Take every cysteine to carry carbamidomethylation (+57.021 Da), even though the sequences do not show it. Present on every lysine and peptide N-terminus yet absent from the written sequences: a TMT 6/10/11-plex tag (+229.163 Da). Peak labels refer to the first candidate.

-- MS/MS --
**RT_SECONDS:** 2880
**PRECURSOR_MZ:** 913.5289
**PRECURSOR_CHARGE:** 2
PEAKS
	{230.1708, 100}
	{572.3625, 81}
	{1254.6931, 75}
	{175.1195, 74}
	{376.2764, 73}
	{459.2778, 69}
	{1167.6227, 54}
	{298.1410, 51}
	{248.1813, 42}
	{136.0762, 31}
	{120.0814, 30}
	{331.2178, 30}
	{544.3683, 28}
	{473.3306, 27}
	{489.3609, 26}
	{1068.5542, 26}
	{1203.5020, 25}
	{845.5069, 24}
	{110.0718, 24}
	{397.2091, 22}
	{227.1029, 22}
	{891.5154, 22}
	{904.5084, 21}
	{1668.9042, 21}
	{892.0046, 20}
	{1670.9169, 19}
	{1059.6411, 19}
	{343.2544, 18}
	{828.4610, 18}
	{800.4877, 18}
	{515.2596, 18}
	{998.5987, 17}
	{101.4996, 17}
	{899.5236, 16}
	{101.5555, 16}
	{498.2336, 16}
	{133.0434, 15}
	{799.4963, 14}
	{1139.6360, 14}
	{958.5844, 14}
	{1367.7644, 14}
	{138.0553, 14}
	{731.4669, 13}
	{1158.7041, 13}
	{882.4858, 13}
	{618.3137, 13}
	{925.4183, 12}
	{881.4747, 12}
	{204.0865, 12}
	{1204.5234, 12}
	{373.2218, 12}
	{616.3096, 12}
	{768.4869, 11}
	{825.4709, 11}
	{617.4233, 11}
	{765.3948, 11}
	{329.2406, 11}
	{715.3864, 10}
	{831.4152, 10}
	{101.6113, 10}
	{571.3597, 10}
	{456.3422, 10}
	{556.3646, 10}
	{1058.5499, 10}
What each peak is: y1 +R at 175.12 | y4 +PQD at 515.26 | y5 +T at 616.31 | y6 +V at 715.39 | y7 +I at 828.46 | y11 at 1254.69 | y12 +L at 1367.76 | b1 +T at 331.22 | b2 +Q at 459.28 | b3 +L at 572.36 | b5 +PV at 768.49 | b6 +M at 899.52 | b7 +V at 998.60 | y4-NH3 at 498.23 | y10-H2O at 1139.64 | b6-NH3 at 882.49 | a3 at 544.37 | precursor-H2O^2+ at 904.51 | whole tag at 230.17
Proposed sequence: TQLPVMVIVTPQDR (confident)
Modifications: only the fixed ones; Molecular formula: C78[13C]4H141N20[15N]O23S; Monoisotopic mass: 1825.0334 Da; Error: +5.4 ppm; Intensity explained: 41%; Bond coverage: 10 of 13

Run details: Sample from Rattus norvegicus. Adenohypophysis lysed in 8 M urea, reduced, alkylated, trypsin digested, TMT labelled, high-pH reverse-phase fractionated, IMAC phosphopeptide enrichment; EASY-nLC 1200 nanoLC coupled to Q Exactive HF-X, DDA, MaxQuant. Experimental condition: material: adenohypophysis; multiplexed conditions: negative control and GnRH (gonadorelin) treated. Digestion protease: trypsin. Ions fragmented via HCD.